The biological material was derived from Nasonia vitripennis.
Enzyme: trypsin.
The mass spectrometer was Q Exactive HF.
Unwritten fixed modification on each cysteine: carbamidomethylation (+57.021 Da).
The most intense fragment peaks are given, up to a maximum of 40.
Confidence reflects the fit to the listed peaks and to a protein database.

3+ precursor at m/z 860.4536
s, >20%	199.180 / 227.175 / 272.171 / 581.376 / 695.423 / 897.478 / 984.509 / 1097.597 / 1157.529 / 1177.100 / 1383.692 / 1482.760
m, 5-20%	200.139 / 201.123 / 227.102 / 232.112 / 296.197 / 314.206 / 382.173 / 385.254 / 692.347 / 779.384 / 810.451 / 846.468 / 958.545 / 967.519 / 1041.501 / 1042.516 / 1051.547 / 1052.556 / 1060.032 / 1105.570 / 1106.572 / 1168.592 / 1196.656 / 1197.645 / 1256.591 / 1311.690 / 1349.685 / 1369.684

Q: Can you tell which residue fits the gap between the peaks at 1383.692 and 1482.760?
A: A difference of 99.068 is observed; it matches valine (V), residue mass 99.068.

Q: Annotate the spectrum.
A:
m/z 272.171: y2 +PR
m/z 385.254: y3 +L
m/z 581.376: y5 +PV
m/z 695.423: y6 +N
m/z 810.451: y7 +D
m/z 897.478: y8 +S
m/z 984.509: y9 +S
m/z 1097.597: y10 +I
m/z 1196.656: y11 +V
m/z 1311.690: y12 +D
m/z 1177.100: y21++
m/z 227.175: b2 +LI
m/z 314.206: b3 +S
m/z 1383.692: b12
m/z 692.347: b12++
m/z 1482.760: b13 +V
m/z 296.197: b3-H2O
m/z 199.180: a2
m/z 201.123: internal IS
m/z 382.173: internal SFF

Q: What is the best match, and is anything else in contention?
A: LISFFAEAFNKDVISSDNPVLPR 0.99

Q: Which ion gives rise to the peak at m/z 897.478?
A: That peak, m/z 897.478, is y8: the last 8 residues (SDNPVLPR), charge 1+.

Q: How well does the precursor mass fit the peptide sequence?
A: The calculated m/z comes out at 860.4550, for an error of -1.6 ppm.

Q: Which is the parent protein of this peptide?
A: TOG domain-containing protein (100114314, A0A7M7G908), residues 1034 to 1056.